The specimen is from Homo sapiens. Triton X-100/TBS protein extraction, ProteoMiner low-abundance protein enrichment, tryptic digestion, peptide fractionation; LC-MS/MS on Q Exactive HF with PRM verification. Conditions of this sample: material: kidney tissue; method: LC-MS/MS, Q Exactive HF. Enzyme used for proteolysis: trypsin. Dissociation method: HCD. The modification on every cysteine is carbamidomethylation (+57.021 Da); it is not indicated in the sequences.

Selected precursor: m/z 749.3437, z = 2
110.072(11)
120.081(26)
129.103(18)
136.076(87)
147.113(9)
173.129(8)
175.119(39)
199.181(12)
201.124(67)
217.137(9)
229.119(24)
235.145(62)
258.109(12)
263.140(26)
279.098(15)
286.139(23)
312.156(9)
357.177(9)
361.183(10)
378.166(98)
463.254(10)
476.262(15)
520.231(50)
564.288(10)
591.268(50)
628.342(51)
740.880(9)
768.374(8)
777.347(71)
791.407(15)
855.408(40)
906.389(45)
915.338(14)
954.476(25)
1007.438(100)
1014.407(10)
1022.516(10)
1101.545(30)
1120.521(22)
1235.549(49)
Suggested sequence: VYDITEWAGCQR
Chance of being right: 0.99
Alternatives: none
Error: +0.7 ppm; Matched intensity: 67%; Backbone bonds with an ion: 8 of 11; Source protein: DnaJ homolog subfamily C member 14 (DNAJC14, Q6Y2X3); Protein positions: 594-605; Neutral mass: 1496.673 Da; Residues the ladder does not order: V1-Y2, G9-Q11
Peak labels:
ion	m/z
imm Y	136.08
y_1+	175.12
internal DI-CO	201.12
internal DI	229.12
a_2+	235.15
b_2+	263.14
internal YD	279.10
b_3+	378.17
y_4+	520.23
y_5+	591.27
y_6+	777.35
y_7+	906.39
y_8+	1007.44
y_9+	1120.52
y_10+	1235.55